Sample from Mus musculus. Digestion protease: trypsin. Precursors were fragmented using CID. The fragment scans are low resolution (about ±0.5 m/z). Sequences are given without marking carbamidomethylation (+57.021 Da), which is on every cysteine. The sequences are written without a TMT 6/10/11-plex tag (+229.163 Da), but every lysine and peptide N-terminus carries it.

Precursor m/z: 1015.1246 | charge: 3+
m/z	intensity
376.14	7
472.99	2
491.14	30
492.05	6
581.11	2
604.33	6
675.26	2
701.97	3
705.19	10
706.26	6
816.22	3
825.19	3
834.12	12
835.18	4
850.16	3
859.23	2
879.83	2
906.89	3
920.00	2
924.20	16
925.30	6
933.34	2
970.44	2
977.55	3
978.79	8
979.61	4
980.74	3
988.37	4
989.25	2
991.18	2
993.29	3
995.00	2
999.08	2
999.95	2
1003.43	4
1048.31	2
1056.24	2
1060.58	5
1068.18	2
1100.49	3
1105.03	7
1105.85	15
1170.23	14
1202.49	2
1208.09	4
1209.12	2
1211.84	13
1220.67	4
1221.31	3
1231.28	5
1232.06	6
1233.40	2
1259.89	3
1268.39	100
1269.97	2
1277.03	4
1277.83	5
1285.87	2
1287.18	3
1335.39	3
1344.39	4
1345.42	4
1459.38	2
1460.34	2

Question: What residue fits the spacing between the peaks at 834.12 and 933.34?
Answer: Subtraction gives 99.22, which matches the residue mass of valine (V) (99.07).

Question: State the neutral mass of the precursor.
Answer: 3042.352 Da, obtained as 3 × (m/z − 1.00728).

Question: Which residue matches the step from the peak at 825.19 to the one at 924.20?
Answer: A residue mass of 99.07, that of valine (V), matches the observed gap of 99.01.

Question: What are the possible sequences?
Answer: CFCQVSGYLDDCTCDVETIDK (confidence 0.99)

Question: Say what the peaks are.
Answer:
y1	376.14
y2	491.14
y2 isotope	492.05
y4	705.19
y5-H2O	816.22
b4	825.19
y5	834.12
y5 isotope	835.18
y12^2	850.16
y13^2	906.89
b5	924.20
b5 isotope	925.30
y6	933.34
y14^2	988.37
b6-H2O	993.29
y7	1048.31
b7	1068.18
b16^2	1105.85
b17^2	1170.23
b18-H2O^2 or b18-NH3^2	1211.84
b8	1231.28
b19-H2O^2 or b19-NH3^2	1268.39
b9	1344.39
b9 isotope	1345.42
b10	1459.38
b10 isotope	1460.34

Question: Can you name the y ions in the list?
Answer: y1, y2, y4, y5, y6, y7, y12, y13 and y14.

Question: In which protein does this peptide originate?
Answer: ERO1-like protein alpha (Ero1a, Q8R180), residues 35 to 55.

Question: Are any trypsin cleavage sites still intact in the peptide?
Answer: Zero.